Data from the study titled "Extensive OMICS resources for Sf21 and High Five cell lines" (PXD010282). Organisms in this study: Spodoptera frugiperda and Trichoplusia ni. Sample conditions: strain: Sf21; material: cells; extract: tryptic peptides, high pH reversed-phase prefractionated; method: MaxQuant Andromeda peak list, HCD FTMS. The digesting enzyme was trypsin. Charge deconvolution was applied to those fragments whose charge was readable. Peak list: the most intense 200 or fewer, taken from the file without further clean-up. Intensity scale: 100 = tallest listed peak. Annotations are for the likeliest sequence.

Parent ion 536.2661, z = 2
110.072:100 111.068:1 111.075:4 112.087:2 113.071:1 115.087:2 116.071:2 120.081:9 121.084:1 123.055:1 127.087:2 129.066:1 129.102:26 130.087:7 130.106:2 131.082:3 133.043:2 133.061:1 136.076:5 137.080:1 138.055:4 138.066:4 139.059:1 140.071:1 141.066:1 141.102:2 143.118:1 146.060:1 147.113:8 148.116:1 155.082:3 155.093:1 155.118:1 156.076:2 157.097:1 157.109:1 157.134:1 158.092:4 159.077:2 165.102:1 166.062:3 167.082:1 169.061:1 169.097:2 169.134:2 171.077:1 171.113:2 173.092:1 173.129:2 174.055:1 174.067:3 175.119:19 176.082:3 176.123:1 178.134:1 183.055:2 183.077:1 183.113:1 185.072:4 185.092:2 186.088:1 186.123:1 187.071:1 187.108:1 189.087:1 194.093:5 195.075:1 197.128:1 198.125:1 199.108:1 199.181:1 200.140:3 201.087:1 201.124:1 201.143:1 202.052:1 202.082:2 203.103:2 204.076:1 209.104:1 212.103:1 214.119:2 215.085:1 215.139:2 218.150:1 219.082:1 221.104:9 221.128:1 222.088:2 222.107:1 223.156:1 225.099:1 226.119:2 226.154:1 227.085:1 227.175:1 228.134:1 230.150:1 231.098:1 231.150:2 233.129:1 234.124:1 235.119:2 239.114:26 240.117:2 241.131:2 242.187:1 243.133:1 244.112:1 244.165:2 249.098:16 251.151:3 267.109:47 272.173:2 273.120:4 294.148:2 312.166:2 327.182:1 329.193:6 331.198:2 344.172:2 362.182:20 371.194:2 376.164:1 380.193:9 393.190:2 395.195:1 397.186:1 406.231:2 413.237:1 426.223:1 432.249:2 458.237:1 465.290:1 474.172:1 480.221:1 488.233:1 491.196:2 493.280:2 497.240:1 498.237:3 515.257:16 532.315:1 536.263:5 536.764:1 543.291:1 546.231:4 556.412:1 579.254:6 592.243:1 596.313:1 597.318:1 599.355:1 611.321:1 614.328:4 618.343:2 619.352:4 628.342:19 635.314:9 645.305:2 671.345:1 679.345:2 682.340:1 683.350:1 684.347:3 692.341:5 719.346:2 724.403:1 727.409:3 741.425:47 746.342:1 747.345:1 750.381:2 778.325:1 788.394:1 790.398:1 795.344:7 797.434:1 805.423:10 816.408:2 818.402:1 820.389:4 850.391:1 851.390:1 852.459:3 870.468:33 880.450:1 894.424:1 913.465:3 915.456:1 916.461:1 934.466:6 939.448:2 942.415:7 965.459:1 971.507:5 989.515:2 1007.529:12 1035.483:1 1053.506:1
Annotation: imm H = 110.072; imm H M+1 = 111.075; imm R-NH3 = 112.087; int LG-CO = 143.118; y1-H2O = 157.109; y1-NH3 = 158.092; int GE-CO = 159.077; int GE-H2O = 169.061; int LG = 171.113; int EA-CO = 173.092; y1 = 175.119; y1 M+1 = 176.123; int EA-H2O = 183.077; int GE = 187.071; int LL-CO = 199.181; int EA = 201.087; int EL-CO = 215.139; int AM(+15.99) = 219.082; int LL = 227.175; a2 = 239.114; a2 M+1 = 240.117; int EL = 243.133; b2-H2O = 249.098; b2 = 267.109; y3-CH4SO = 329.193; b3-H2O = 362.182; int LGEA = 371.194; y3-NH3 = 376.164; b3 = 380.193; y3 = 393.190; int ELLG = 413.237; y4-CH4SO = 458.237; b4 = 493.280; y5-CH4SO = 515.257; precursor++ = 536.263; precursor++ M+1 = 536.764; y5 = 579.254; y6-CH4SO = 628.342; b6 = 679.345; y6 = 692.341; y7-CH4SO = 741.425; b7 = 750.381; y7-NH3 = 788.394; y7 = 805.423; y8-CH4SO = 870.468; y8-H2O = 916.461; y8 = 934.466
Proposed sequence: HELLGEAM(+15.99)R - 0.99
Mods: oxidation on M8 | Calculated mass: 1070.5179 Da | Matched intensity: 58% | Observed mass: 1070.518 Da